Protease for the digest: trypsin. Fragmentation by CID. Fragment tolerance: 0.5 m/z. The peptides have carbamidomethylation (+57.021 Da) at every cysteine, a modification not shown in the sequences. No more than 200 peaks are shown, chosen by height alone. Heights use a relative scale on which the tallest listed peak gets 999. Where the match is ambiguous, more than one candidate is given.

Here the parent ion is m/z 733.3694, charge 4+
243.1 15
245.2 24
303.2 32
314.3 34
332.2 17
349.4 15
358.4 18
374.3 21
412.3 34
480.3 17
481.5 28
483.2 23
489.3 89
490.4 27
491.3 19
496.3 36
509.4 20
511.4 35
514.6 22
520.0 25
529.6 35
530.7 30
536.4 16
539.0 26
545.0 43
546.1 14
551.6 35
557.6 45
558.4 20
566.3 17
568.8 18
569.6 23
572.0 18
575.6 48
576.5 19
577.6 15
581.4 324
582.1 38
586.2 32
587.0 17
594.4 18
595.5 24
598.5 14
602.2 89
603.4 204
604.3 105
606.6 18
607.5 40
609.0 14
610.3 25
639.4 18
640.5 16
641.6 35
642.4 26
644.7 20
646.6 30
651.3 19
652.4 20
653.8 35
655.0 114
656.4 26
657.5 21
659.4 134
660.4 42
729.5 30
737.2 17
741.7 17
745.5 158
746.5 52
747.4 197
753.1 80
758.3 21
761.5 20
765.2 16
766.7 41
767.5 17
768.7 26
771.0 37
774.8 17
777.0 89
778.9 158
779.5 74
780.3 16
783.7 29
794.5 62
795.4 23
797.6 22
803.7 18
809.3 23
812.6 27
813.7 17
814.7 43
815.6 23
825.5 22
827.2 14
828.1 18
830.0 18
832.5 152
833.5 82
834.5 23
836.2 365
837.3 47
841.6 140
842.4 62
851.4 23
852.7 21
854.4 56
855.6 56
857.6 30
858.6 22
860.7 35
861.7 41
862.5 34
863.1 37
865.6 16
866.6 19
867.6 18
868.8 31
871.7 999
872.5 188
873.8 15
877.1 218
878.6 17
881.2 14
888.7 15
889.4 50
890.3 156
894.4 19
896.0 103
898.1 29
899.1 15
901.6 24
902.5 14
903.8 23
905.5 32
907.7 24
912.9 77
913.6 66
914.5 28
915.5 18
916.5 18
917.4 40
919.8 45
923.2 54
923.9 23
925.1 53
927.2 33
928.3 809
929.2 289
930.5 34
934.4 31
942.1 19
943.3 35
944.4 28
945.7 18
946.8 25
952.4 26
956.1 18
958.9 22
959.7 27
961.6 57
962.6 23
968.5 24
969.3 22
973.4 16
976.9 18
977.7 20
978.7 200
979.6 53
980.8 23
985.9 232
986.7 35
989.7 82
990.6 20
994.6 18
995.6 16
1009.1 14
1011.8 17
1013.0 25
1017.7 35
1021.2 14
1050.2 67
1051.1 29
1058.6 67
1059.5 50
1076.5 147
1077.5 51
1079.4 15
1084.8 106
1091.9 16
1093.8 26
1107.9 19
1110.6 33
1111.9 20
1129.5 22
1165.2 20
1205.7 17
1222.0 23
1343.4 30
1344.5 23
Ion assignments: 303.2 y3 +GVK, 489.3 y4 +W, 603.4 y5 +N, 745.5 y7 +AA, 832.5 y8 +S, 961.6 y9 +E, 1076.5 y10 +D, 778.9 b13++, 836.2 b14++ +N, 871.7 b15++ +A, 581.4 b15+++, 928.3 b16++ +I, 985.9 b17++ +D, 777.0 b21+++, 877.1 b23+++ +NW, 896.0 b24+++ +G, 1084.8 b19-H2O++, 490.4 y4 isotope, 604.3 y5 isotope, 746.5 y7 isotope, 833.5 y8 isotope, 962.6 y9 isotope, 1077.5 y10 isotope
Ranked matches: {"TFEERDHINTTIVNAIDESAANWGVK": "good, 90%"}
Molecular formula: C127H196N36O44
Bond coverage: 11 of 25
Protein: Putative membrane protein with protease subunit (Bd2675, Q6MJU3)
Measured neutral mass: 2929.448 Da
Order taken from the database: T1-V13, V25-K26